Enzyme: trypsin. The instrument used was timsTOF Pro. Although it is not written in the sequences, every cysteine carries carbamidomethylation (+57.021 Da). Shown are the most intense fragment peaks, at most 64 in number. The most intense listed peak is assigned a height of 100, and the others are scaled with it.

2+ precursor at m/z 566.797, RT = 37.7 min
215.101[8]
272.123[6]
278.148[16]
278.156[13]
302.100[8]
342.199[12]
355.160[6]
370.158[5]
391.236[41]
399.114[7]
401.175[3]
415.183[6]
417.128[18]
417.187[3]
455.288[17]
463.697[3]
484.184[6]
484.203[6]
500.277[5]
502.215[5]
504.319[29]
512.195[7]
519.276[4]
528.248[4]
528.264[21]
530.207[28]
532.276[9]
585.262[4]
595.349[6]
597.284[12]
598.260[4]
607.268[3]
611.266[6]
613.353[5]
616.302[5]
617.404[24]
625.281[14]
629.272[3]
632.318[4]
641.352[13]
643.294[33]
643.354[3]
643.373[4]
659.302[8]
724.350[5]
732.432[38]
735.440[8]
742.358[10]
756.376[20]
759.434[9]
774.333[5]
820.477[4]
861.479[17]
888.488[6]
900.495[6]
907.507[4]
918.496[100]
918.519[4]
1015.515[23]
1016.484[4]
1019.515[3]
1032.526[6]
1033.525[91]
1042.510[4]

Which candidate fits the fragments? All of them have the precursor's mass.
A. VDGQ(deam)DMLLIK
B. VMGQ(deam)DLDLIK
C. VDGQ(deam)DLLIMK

(C)
b and y ions matched: 7 for A, 2 for B and 12 for C.

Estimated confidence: 99%
Fragment assignments:
  918.496 y8
  1033.525 y9
  391.236 y3
  732.432 y6
  504.319 y4
  617.404 y5
  1015.515 y9-H2O
  455.288 internal-DLLI
  861.479 y7
  278.156 y2
  342.199 internal-DLL
  742.358 b7
  215.101 b2
  415.183 internal-GQ(deam)DL
  900.495 y8-H2O
  272.123 b3
  611.266 b6-H2O
  724.350 b7-H2O
  1016.484 y9-NH3
  629.272 b6